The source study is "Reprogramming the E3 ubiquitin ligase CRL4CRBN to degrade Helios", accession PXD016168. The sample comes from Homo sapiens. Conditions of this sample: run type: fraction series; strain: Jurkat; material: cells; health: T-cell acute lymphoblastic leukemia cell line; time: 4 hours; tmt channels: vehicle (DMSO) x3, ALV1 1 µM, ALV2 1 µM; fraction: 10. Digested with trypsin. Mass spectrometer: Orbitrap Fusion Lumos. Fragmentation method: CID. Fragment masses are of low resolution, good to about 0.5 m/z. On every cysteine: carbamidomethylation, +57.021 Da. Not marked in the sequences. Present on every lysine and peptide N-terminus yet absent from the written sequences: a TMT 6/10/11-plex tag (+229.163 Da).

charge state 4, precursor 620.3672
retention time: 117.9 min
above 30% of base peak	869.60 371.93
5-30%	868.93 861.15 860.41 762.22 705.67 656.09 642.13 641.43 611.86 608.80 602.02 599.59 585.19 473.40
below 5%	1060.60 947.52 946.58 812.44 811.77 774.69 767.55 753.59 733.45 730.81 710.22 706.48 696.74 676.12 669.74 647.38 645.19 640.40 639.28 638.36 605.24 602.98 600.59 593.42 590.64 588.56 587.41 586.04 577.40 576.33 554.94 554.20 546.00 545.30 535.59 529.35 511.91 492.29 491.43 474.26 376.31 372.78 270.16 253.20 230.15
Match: SLVSGGTDNHLVLVDLRPK, probability 99%
Molecular formula: C104[13C]8H190N28[15N]2O32; Calculated monoisotopic mass: 2477.4372 Da; Mass error: +1.0 ppm; Intensity explained: 54%; Backbone bonds with an ion: 10 of 18; Protein match: Serine hydroxymethyltransferase, mitochondrial (SHMT2, P34897); Location: 371-389; Taxon: Homo sapiens; Observed mass: 2477.440 Da; Stretches of unproven order: S1-D8, L16-R17
Fragment assignments: 371.93 is y4++, 376.31 is y1+, 473.40 is y2+, 535.59 is y7++, 585.19 is y8++, 599.59 is b10++, 641.43 is y9++, 656.09 is b11++, 705.67 is b12++, 710.22 is y10++, 762.22 is b13++, 811.77 is b14++, 868.93 is b15++, 946.58 is b8+, 947.52 is b8+ 13C, 1060.60 is b9+